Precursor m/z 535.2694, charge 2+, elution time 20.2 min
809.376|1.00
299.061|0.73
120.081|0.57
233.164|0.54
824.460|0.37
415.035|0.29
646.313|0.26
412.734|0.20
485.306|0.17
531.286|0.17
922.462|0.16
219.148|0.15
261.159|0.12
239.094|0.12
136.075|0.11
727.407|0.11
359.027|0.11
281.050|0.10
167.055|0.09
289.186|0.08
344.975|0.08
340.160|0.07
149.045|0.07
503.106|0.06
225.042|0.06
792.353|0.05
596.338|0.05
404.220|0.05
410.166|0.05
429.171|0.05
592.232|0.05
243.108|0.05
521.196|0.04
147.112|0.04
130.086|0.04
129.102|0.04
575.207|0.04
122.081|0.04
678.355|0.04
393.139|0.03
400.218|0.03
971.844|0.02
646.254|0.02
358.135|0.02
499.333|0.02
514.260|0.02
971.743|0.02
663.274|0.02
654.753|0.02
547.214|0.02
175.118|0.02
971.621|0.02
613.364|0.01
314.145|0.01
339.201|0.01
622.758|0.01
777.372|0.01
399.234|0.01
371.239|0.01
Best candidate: FLYDNQAAK
Confidence in the match: 99%
Precursor mass error: +0.2 ppm | Neutral mass: 1068.524 Da
Marked peaks: 120.081: immonium F, 129.102: y1-H2O+, 130.086: y1-NH3+, 136.075: immonium Y, 147.112: y1+, 233.164: a2+, 243.108: int NQ, 261.159: b2+, 289.186: y3+, 314.145: int NQA, 358.135: int DNQ, 393.139: int YDN, 399.234: y4-H2O+, 400.218: y4-NH3+, 429.171: int DNQA, 514.260: y5-NH3+, 521.196: int YDNQ, 531.286: y5+, 646.313: y6+, 792.353: y7-NH3+, 809.376: y7+, 922.462: y8+
Likely co-fragmented peptide: FVPNQPQLK (2+), giving 485.306: y4+, 613.364: y5+, 727.407: y6+, 824.460: y7+

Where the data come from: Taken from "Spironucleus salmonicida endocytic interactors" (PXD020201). Sample source (organism): Spironucleus salmonicida. Proteins were proteolysed with trypsin. Measured on Orbitrap Fusion Lumos.